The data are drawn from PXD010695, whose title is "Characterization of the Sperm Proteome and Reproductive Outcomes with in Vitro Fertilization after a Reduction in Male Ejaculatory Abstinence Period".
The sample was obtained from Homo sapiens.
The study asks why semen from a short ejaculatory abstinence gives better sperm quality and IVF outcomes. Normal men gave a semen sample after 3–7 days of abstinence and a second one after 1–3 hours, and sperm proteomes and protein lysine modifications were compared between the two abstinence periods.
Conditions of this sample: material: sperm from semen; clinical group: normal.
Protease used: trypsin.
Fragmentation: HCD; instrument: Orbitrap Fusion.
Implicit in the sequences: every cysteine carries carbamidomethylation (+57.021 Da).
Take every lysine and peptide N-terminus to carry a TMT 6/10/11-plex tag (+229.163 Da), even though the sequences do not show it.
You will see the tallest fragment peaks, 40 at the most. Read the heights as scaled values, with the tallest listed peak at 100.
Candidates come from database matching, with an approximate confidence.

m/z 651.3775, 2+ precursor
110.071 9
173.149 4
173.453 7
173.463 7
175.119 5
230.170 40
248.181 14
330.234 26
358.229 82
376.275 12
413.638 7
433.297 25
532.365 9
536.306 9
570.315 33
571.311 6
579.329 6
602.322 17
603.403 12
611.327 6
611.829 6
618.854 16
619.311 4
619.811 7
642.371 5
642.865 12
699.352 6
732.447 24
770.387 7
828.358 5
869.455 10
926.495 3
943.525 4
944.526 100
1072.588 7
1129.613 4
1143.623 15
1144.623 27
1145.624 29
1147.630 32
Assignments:
  944.53 y7
  358.23 b1
  230.17 cleaved tag
  330.23 a1
  433.30 y2
  732.45 y5
  642.87 parent-NH3(2+)
  603.40 y4
  376.28 y1
  869.46 b6
  532.37 y3
  770.39 b5
  699.35 b4
  642.37 parent-H2O(2+)
What it could be: {"QPDEAVGK": "99%"}
Formula: C51[13C]8H98N12[15N]2O18
Monoisotopic mass: 1300.7393 Da
Precursor error: +0.9 ppm
Intensity explained: 56%
Cleavages seen: 6 of 7
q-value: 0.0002
Organism: Homo sapiens
Precursor neutral mass: 1300.740 Da
Residues the ladder does not order: P2-D3